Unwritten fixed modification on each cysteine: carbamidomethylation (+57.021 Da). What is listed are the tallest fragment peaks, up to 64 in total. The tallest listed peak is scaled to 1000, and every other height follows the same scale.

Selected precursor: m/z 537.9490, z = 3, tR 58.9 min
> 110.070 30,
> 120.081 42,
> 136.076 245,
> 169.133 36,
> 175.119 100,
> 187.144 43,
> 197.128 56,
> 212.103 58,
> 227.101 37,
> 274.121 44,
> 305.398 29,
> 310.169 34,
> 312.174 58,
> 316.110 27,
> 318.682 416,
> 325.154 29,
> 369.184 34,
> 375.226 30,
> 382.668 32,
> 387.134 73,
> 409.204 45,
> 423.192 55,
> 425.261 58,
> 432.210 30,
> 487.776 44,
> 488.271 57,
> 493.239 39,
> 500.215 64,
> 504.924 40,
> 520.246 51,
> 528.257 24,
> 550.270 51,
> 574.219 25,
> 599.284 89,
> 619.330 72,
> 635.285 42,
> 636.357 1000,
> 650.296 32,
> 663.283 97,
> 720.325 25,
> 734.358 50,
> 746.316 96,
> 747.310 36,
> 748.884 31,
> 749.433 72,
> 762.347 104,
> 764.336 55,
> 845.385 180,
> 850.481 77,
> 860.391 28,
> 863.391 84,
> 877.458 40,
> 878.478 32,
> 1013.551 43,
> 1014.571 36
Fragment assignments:
* 636.357 = y5
* 318.682 = y5²⁺
* 136.076 = immonium Y
* 845.385 = b7-H2O
* 762.347 = b6
* 175.119 = y1
* 663.283 = internal-PECLY
* 599.284 = b5
* 863.391 = b7
* 850.481 = y7
* 387.134 = internal-PEC
* 749.433 = y6
* 619.330 = y5-NH3
* 500.215 = internal-PECL
* 425.261 = y3
* 312.174 = y2
* 212.103 = internal-PN
* 197.128 = b2
* 734.358 = a6
* 274.121 = internal-CL
* 1013.551 = y8
* 504.924 = y12³⁺
* 227.101 = internal-PE
* 169.133 = a2
* 310.169 = y5-NH3²⁺
* 110.070 = immonium H
* 375.226 = y6²⁺
Interpretation: VPECLYTLPNLHR
Confidence: secure, 99%
Other possibilities: nothing close
PTMs: only the fixed ones
Calculated mass: 1610.8239 Da
Cleavages seen: 9 of 12
From protein: Protein flightless-1 homolog (Flii, Q5RKI5)
Residues: 238-250
Neutral mass: 1610.825 Da
Order taken from the database: E3-L5, P9-N10

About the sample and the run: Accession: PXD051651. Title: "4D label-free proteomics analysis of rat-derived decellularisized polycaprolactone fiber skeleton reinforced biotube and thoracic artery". Sample: Rattus norvegicus. Sample details: material: decellularized polycaprolactone fiber reinforced biotube. Proteins were proteolysed with trypsin. Spectra were recorded on Orbitrap Fusion using HCD fragmentation.